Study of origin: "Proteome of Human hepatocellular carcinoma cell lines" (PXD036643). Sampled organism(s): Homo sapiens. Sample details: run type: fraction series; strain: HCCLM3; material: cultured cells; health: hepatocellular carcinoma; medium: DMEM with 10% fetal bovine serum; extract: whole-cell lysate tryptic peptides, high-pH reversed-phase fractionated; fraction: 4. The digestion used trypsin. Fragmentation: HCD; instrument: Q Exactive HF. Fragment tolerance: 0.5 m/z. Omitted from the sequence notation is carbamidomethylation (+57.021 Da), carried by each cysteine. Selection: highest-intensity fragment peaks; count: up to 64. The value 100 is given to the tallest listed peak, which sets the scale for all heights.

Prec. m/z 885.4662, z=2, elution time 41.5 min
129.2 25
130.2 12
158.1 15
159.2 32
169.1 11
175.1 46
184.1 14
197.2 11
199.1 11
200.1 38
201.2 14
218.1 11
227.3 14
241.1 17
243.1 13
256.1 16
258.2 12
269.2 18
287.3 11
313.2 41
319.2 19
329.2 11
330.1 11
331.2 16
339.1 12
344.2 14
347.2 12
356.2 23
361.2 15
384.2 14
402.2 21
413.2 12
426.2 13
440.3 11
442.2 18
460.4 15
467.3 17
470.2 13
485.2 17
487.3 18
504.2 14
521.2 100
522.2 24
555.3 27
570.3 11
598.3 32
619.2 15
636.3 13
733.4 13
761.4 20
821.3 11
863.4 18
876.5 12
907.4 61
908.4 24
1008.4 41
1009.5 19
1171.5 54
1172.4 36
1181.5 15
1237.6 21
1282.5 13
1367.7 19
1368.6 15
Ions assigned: y1 (175.1), y3-H2O (356.2), b2-NH3 (241.1), y4-H2O (485.2), y1-NH3 (158.1), precursor-H2O(2+) (876.5), b2 (258.2), a4 (440.3), y10(2+) (570.3)
Best match: TRLPYTDAVLHEAQR (confidence 55%); LANGLGREEAVAEGARR isolated at M+1 (confidence 15%)
Another sequence also explains some of the peaks.
Measured neutral mass: 1768.918 Da